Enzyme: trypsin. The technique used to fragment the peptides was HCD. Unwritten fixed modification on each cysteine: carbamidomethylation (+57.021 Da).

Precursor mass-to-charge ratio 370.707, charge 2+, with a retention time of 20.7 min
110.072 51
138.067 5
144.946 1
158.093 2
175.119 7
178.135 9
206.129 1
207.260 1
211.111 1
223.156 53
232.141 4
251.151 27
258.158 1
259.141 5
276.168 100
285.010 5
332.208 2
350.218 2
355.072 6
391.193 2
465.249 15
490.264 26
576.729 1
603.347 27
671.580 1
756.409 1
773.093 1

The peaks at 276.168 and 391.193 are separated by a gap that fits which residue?
Spacing 115.025 -> aspartate (D), residue mass 115.027.

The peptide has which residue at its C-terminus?
Arginine, written R.

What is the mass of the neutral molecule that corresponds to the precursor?
739.399 Da. Working: subtract the proton mass 1.00728 from the m/z, then multiply by 2.

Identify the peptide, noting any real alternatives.
* HIVDTR (very strong, 99%)

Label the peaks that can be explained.
110.072 -> imm. H, 158.093 -> y1-NH3, 175.119 -> y1, 223.156 -> a2, 251.151 -> b2, 258.158 -> y2-H2O, 259.141 -> y2-NH3, 276.168 -> y2, 332.208 -> b3-H2O, 350.218 -> b3, 391.193 -> y3, 465.249 -> b4, 490.264 -> y4, 603.347 -> y5